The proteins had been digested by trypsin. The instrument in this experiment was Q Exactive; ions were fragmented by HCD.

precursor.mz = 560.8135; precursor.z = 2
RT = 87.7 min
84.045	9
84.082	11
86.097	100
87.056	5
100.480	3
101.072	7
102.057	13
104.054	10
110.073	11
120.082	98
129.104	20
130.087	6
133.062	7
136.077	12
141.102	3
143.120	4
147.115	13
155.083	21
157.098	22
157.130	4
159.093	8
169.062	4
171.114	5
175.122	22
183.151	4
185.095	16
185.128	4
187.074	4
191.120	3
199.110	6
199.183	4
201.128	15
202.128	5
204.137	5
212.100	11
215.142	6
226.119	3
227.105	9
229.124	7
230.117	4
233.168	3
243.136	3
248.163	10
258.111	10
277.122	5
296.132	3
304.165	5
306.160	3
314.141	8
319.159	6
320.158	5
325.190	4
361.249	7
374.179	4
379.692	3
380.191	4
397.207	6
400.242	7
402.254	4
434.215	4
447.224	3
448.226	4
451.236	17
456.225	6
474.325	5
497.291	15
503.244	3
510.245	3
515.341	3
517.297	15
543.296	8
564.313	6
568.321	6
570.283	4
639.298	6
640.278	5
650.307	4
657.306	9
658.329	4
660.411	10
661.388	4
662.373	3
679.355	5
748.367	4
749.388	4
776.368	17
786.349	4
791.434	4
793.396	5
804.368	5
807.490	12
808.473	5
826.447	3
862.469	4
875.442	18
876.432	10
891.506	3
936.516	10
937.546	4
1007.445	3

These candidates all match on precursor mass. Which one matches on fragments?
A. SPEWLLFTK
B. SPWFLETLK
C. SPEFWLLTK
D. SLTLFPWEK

C, peptide SPEFWLLTK.

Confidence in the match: high, 99%
Ions assigned: 147.12 y(1), 248.16 y(2), 361.25 y(3), 474.33 y(4), 660.41 y(5), 807.49 y(6), 936.52 y(7), 517.30 y(8)++, 185.10 b(2), 314.14 b(3), 129.10 y(1)-H2O, 130.09 y(1)-NH3, 296.13 b(3)-H2O, 157.10 a(2), 84.05 Imm-E-H2O, 84.08 Imm-K-NH3, 86.10 Imm-L/I, 102.06 Imm-E, 120.08 Imm-F, 159.09 Imm-W